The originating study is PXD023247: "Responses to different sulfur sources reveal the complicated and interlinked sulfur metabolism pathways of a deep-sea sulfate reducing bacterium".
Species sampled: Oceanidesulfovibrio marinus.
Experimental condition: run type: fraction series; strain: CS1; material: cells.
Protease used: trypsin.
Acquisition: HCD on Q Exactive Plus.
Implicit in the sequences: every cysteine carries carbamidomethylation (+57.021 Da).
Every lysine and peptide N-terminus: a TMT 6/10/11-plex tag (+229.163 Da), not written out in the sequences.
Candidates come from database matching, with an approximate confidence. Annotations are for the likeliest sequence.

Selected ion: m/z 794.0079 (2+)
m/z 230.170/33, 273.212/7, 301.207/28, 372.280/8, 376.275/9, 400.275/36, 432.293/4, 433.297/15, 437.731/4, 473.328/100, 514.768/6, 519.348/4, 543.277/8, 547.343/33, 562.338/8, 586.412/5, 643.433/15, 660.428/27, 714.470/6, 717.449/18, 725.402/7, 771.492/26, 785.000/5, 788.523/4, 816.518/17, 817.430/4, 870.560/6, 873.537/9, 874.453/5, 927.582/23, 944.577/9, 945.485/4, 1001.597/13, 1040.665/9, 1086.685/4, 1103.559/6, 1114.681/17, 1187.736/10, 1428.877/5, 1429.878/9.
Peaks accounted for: 376.275 is y1, 473.328 is y2, 586.412 is y3, 643.433 is y4, 714.470 is y5, 771.492 is y6, 870.560 is y7, 927.582 is y8, 1040.665 is y9, 1187.736 is y10, 301.207 is b1, 400.275 is b2, 547.343 is b3, 660.428 is b4, 717.449 is b5, 816.518 is b6, 873.537 is b7, 944.577 is b8, 1001.597 is b9, 1114.681 is b10, 273.212 is a1, 372.280 is a2, 519.348 is a3, 788.523 is a6, 1086.685 is a10, 785.000 is precursor-H2O++, 230.170 is tag ion
Best hit: AVFLGVGAGLPK - 99%
Formula: C70[13C]8H129N15[15N]2O17
Theoretical neutral mass: 1585.9961 Da
Matched intensity: 85%
From protein: Glutamate synthase (NADPH), homotetrameric (gltA, A0A6P1ZBI1)
Location: 246-257
Protein's organism: Oceanidesulfovibrio marinus
Precursor neutral mass: 1586.001 Da
Stretches of unproven order: none